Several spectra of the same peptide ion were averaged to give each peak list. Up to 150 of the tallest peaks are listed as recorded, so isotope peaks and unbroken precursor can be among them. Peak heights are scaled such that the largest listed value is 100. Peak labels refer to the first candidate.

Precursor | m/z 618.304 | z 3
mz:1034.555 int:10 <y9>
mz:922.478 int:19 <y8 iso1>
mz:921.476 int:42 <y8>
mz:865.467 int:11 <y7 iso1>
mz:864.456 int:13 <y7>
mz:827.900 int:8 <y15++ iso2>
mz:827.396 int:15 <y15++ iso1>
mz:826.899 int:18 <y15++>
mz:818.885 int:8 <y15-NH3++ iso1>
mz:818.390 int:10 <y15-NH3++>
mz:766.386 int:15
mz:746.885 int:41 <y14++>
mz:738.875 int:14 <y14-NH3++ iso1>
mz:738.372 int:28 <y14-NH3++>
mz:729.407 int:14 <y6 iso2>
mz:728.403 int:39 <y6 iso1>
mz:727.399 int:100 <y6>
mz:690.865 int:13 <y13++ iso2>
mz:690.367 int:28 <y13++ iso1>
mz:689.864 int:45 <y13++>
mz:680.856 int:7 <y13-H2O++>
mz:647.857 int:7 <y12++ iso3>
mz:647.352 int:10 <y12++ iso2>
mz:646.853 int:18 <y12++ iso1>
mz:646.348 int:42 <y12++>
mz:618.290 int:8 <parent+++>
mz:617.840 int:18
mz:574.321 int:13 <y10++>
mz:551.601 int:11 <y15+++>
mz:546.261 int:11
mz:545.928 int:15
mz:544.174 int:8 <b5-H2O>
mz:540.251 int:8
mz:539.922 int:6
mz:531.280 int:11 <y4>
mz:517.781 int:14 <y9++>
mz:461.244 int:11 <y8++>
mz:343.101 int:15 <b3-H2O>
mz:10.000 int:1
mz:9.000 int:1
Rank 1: EAC[Carbamidomethyl]NSGSLIGHPVENLR
P(correct): 0.99
Competing matches: none
Modified residues: carbamidomethylation on C3; Formula: C76H125N25O27S; Matched intensity: 90%; Residues the ladder does not order: E1-A2, G6-S7, P12-V13, E14-R17

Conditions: The sample was sourced from Zea mays. For these spectra the fragmentation method was CID.